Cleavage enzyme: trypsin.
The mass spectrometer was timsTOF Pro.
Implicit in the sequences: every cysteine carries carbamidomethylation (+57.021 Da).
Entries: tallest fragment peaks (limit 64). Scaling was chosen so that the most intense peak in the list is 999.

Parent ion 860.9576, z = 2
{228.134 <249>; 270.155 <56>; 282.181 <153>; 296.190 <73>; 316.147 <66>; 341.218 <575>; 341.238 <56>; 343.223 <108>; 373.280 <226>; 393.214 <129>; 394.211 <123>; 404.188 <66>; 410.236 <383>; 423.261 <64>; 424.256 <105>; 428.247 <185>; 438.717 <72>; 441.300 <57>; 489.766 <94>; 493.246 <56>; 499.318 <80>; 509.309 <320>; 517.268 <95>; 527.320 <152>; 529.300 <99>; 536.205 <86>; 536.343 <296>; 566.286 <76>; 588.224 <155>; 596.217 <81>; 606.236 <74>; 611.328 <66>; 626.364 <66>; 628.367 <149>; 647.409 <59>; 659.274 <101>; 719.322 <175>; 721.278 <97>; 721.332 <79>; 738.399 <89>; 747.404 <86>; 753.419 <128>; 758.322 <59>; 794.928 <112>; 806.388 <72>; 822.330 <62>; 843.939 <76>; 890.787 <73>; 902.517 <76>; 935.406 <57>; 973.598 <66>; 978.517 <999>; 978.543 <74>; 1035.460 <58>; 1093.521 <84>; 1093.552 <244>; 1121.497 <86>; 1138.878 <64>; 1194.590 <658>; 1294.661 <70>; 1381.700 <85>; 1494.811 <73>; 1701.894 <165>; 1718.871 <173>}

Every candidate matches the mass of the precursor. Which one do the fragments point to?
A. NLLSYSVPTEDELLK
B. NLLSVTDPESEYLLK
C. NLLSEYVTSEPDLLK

Answer: B
Matched b and y ions stand at 5 for A, 12 for B and 5 for C.

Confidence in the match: 0.99
Ion assignments: y8 = 978.517; y10 = 1194.590; b3 = 341.218; b4-18 = 410.236; b5-18 = 509.309; y4 = 536.343; b2 = 228.134; y9 = 1093.552; y3 = 373.280; b4 = 428.247; internal-PESEYL = 719.322; b5 = 527.320; b6 = 628.367; y14-18^2+ = 794.928; y8^2+ = 489.766; y13-18^2+ = 738.399; y13^2+ = 747.404; b6-17 = 611.328